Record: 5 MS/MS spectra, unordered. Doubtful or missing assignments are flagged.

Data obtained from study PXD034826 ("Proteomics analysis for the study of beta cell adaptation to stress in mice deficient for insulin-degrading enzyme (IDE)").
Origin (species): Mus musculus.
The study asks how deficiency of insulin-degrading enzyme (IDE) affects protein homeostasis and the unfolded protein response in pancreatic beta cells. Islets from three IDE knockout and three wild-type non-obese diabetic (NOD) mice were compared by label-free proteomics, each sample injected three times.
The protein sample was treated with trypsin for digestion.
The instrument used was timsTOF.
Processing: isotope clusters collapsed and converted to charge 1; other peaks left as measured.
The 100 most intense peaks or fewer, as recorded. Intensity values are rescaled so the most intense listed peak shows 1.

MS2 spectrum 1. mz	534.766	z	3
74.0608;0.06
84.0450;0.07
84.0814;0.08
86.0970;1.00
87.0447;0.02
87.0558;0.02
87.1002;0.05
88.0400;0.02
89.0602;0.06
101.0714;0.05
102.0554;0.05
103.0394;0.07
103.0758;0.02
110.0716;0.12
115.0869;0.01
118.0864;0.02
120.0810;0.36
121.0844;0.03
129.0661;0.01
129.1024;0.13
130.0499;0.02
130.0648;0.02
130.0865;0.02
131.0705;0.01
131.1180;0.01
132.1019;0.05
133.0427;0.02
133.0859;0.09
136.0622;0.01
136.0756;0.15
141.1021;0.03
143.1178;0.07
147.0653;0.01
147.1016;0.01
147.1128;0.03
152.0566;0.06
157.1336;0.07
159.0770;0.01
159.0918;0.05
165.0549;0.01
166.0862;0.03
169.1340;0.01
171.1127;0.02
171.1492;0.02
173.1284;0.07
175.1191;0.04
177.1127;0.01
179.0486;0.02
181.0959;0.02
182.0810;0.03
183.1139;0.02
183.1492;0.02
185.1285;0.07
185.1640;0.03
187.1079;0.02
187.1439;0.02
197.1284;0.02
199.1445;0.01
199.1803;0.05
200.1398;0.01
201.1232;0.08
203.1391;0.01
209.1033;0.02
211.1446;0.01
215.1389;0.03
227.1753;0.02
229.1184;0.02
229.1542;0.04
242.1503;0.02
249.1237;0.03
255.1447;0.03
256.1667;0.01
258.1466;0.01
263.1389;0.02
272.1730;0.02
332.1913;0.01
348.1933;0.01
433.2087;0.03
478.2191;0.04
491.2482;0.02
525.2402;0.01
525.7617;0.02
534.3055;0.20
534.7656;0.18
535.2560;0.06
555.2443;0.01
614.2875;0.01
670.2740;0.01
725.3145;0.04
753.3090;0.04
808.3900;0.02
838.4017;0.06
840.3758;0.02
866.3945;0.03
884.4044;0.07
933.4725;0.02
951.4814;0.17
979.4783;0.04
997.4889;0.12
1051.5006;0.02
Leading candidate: none found
Observed mass: 1601.276 Da

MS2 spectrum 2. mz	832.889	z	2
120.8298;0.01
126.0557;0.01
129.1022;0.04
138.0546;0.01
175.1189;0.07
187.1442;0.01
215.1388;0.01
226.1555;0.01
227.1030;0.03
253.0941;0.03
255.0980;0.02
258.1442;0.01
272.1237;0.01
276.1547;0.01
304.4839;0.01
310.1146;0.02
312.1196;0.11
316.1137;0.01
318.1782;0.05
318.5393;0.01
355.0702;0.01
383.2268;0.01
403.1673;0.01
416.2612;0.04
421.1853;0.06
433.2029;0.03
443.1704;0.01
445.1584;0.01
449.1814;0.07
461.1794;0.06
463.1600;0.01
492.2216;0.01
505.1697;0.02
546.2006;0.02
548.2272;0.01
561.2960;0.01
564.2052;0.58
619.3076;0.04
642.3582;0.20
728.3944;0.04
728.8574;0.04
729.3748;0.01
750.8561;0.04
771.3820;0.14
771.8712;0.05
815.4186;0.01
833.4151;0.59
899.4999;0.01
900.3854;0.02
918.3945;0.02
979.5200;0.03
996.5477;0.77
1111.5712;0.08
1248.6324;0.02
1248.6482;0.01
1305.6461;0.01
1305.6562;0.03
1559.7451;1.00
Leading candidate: none found
Observed mass: 1663.763 Da

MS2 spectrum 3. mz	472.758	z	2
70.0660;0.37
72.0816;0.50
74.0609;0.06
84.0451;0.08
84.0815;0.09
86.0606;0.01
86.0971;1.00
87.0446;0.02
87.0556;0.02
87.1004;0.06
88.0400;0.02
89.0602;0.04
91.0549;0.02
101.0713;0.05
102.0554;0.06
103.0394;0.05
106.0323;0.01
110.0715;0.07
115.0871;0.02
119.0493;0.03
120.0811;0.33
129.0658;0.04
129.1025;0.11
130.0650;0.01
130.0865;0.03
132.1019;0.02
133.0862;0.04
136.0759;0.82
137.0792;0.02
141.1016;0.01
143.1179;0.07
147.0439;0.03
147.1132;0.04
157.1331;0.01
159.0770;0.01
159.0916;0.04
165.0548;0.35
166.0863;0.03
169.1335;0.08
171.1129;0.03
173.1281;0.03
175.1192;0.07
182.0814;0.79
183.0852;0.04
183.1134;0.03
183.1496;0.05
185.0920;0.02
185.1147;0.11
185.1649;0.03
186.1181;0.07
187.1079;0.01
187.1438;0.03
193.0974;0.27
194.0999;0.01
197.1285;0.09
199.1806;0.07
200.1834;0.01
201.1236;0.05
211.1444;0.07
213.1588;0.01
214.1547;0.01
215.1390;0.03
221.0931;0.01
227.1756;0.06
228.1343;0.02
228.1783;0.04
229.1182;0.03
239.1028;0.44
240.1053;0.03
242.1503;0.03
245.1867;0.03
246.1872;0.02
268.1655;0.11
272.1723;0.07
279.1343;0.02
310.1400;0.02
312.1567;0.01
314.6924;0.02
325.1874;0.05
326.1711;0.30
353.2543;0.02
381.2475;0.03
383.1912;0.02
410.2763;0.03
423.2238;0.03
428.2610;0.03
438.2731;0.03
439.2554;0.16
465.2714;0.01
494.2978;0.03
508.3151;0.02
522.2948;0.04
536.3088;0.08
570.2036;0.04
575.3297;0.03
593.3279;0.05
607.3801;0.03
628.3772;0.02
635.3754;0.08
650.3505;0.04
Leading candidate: no reliable match
Observed mass: 943.501 Da

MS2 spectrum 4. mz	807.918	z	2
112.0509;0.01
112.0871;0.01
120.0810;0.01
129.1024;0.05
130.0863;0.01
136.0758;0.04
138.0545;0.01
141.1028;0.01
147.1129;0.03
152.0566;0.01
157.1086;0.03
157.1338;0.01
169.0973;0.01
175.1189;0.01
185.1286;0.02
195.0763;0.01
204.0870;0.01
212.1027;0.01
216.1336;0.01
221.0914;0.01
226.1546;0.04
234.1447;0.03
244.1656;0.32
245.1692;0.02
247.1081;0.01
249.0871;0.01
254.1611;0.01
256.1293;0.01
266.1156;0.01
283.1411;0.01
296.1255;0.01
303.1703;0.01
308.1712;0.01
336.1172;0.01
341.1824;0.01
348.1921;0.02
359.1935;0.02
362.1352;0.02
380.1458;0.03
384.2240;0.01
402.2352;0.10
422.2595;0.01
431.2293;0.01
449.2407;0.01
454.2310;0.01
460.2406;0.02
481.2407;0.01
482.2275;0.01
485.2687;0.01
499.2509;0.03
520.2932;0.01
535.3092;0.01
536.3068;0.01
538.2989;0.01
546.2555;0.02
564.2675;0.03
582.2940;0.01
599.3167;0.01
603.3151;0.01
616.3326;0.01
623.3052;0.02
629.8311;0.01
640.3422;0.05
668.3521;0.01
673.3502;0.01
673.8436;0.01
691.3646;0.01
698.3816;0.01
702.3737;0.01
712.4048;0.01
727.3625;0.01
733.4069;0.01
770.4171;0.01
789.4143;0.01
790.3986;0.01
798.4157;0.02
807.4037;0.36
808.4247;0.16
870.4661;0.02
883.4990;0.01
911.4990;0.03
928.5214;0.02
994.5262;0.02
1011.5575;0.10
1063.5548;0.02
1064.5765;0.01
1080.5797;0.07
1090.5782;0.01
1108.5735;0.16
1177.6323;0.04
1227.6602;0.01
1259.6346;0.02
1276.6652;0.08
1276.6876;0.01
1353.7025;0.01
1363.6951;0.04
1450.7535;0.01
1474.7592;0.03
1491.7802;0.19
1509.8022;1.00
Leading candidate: none found
Observed mass: 1613.821 Da

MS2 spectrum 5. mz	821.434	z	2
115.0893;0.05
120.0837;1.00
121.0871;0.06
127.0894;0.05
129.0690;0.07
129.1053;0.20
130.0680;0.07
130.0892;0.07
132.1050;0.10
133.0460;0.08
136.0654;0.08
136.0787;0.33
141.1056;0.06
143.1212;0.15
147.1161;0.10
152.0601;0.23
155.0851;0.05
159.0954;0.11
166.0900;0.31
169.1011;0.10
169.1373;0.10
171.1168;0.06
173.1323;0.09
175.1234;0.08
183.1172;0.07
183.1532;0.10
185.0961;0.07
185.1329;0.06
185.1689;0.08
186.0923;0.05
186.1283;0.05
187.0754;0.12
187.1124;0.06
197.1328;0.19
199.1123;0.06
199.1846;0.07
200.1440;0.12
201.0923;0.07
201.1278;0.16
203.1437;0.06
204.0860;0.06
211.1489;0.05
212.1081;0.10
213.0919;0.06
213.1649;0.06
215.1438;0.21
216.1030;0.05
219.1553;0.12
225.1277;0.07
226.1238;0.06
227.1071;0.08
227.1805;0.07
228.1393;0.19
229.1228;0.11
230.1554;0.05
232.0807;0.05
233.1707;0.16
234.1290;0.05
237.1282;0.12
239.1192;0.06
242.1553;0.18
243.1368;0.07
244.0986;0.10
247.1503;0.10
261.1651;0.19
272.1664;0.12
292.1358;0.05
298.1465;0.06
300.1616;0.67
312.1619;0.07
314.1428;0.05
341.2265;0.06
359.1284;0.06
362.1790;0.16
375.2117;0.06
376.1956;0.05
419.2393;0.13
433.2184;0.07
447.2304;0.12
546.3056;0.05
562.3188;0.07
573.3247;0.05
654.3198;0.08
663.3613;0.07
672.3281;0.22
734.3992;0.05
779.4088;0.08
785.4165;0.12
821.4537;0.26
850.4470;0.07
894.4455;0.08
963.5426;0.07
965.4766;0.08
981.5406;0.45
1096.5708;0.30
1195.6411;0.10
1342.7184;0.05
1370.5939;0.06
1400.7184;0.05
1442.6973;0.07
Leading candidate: none found
Observed mass: 1640.853 Da